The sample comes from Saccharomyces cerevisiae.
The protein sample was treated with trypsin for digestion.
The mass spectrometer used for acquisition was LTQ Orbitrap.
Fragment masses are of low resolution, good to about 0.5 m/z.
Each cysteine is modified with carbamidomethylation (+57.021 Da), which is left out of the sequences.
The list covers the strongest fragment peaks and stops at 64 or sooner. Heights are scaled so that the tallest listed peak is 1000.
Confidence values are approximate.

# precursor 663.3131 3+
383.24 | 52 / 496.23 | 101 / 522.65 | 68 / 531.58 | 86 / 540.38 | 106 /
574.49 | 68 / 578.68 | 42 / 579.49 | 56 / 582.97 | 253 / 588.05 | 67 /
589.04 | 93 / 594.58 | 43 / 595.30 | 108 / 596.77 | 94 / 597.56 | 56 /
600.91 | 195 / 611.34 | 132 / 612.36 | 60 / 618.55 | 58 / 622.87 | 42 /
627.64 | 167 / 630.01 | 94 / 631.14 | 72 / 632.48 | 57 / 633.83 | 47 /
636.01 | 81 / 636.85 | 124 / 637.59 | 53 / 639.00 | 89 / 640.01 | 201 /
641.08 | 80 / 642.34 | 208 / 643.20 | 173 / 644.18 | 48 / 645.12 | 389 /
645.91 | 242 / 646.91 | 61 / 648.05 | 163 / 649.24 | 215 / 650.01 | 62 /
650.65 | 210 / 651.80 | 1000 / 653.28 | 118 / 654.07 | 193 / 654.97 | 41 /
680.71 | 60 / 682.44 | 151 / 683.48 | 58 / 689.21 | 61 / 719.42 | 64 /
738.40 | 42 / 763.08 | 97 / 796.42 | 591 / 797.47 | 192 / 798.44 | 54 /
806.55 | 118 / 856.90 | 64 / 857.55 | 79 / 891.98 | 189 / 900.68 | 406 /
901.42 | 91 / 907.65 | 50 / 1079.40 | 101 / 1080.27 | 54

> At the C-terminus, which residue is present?
The residue is arginine (R).

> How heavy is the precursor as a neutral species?
Subtract 1.00728 from the m/z and multiply the result by 3: 1986.917 Da.

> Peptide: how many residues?
A total of 18 residues.

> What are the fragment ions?
383.24	y3
496.23	y4
611.34	y5
682.44	y6
796.42	y7
719.42	y12 2+
763.08	y13 2+
806.55	y14 2+
856.90	y15 2+
900.68	y16 2+
600.91	y16 3+
1079.40	b10
540.38	b10 2+
596.77	b11 2+
654.07	b12 2+
907.65	b17 2+
645.12	b12-H2O 2+
612.36	y5 isotope
683.48	y6 isotope
797.47	y7 isotope
1080.27	b10 isotope

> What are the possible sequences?
TSSTSSHYNNINADLHAR (99%)

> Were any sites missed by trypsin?
Count: 0.

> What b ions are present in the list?
b10, b11, b12 and b17.